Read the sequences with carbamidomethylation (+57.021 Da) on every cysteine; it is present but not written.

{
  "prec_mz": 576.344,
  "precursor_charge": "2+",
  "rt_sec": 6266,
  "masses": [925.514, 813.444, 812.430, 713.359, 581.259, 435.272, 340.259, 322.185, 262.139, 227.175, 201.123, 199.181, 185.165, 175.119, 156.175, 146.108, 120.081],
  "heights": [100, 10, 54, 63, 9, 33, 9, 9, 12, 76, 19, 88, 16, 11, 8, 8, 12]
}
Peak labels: 175.119 is y1, 322.185 is y2, 435.272 is y3, 713.359 is y5, 812.430 is y6, 925.514 is y7, 227.175 is b2, 340.259 is b3, 199.181 is a2, 120.081 is Imm-F
Candidates:
1. ILLVYDLFR: 0.98
Modified residues: none
Elemental formula: C57H90N12O13
Share of listed intensity explained: 85%
Backbone bonds with an ion: 6 of 8
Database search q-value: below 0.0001
Residues the ladder does not order: Y5-D6

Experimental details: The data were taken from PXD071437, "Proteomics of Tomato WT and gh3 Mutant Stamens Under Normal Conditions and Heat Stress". Sample species: Solanum lycopersicum. Protein digestion was performed with trypsin. For these measurements the instrument was Q Exactive.